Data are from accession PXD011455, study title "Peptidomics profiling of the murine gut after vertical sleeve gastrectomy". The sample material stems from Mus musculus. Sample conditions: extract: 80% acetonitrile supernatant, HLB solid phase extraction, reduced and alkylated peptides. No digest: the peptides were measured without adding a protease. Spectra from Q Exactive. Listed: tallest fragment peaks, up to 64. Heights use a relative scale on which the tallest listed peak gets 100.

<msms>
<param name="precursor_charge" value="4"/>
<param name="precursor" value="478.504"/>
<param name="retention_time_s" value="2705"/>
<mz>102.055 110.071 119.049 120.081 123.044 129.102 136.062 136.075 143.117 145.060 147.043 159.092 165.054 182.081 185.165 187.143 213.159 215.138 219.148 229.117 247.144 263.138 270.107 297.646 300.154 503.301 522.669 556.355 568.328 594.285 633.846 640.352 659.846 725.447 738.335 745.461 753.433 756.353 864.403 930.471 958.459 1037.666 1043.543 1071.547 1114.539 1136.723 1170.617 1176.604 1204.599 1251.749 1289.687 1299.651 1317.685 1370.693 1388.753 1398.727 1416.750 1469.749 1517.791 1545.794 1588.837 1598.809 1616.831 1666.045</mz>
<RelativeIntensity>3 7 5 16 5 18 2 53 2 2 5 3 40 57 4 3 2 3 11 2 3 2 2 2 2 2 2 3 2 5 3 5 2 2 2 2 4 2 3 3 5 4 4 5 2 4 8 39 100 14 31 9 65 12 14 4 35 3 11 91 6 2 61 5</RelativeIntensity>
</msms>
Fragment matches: 182.081 (y1), 247.144 (b2), 503.301 (b4), 640.352 (b5), 753.433 (b6), 1204.599 (b10), 1317.685 (b11), 1416.750 (b12), 1545.794 (b13), 1616.831 (b14), 594.285 (b10-NH3^2+), 1598.809 (b14-H2O), 219.148 (a2), 725.447 (a6), 1176.604 (a10), 1289.687 (a11), 1388.753 (a12), 1517.791 (a13), 1588.837 (a14), 185.165 (internal LV-CO), 213.159 (internal LV), 229.117 (internal VE), 300.154 (internal VEA), 102.055 (immonium E), 110.071 (immonium H), 120.081 (immonium F), 136.075 (immonium Y)
Possible peptides:
#1 FVKQHLC(+57.02)GPHLVEALY (confident)
Molecular formula: C89H135N23O22S | Bond coverage: 10 of 15 | Protein's organism: Mus musculus